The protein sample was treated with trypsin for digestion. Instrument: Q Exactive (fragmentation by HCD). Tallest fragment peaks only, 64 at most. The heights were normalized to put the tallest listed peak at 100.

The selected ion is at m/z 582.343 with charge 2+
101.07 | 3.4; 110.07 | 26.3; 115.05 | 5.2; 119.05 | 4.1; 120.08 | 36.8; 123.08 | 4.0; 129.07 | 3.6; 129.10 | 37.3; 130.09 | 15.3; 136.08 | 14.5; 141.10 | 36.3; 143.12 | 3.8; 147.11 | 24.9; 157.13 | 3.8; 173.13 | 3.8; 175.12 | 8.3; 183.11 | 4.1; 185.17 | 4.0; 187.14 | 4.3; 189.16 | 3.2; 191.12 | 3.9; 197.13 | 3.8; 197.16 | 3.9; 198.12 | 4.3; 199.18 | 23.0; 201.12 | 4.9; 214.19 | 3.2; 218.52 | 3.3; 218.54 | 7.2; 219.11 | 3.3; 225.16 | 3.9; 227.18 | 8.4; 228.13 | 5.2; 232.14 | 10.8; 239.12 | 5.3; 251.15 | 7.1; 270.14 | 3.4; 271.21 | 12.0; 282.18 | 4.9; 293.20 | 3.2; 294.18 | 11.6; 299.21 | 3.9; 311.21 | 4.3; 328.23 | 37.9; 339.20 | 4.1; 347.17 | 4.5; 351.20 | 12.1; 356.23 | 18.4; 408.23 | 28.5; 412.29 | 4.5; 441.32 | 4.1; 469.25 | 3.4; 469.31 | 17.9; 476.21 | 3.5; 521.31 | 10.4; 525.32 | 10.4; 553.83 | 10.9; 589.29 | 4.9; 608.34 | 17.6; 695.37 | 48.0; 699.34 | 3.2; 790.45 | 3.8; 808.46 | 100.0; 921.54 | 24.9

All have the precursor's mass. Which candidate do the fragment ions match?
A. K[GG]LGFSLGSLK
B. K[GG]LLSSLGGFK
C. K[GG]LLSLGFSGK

B: K[GG]LLSSLGGFK.

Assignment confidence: 99%
Assignments:
| m/z | ion |
|---|---|
| 147.11 | y1 +K |
| 294.18 | y2 +F |
| 351.20 | y3 +G |
| 408.23 | y4 +G |
| 521.31 | y5 +L |
| 608.34 | y6 +S |
| 695.37 | y7 +S |
| 808.46 | y8 +L |
| 921.54 | y9 +L |
| 356.23 | b2 +K[GG]L |
| 469.31 | b3 +L |
| 129.10 | y1-H2O |
| 130.09 | y1-NH3 |
| 790.45 | y8-H2O |
| 339.20 | b2-NH3 |
| 328.23 | a2 |
| 441.32 | a3 |
| 115.05 | internal-GG |
| 173.13 | internal-LS-CO |
| 183.11 | internal-LS-H2O |
| 199.18 | internal-LL-CO |
| 201.12 | internal-LS |
| 227.18 | internal-LL |
| 228.13 | internal-LGG |
| 120.08 | immonium F |